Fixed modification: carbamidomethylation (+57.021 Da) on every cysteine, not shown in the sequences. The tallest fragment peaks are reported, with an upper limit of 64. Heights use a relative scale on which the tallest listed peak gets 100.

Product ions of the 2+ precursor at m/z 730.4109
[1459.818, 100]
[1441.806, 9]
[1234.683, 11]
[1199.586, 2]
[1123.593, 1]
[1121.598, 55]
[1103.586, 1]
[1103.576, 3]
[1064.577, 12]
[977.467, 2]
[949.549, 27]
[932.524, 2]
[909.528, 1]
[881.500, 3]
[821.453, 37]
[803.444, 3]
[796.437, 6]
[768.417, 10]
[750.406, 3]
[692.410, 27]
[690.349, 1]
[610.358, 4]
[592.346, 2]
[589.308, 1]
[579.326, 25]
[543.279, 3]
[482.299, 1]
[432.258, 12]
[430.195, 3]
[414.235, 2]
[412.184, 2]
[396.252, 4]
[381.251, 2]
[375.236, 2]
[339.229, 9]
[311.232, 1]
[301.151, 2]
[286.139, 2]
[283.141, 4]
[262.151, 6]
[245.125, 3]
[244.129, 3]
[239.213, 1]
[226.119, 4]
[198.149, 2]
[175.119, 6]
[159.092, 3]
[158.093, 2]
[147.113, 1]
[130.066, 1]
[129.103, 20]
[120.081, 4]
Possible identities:
* KLHEIAEQAHRK (prob. 80%)
* KLHEAIEQAHRK (prob. 10%)
These differ by one swap of neighbours.
Fragment matches, taking the likeliest candidate: 147.113 [y1], 768.417 [y6], 692.410 [b6], 821.453 [b7], 129.103 [y1-H2O], 750.406 [y6-H2O], 803.444 [b7-H2O], 1459.818 [p]

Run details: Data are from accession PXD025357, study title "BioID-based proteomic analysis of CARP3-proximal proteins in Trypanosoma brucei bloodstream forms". This sample is of Trypanosoma brucei origin. The sample: material: cells; time: bloodstream form. The peptides come from proteins digested with trypsin. Measurements were performed with Q Exactive as the instrument. Fragment peaks have been charge-reduced to 1+ wherever their charge could be determined.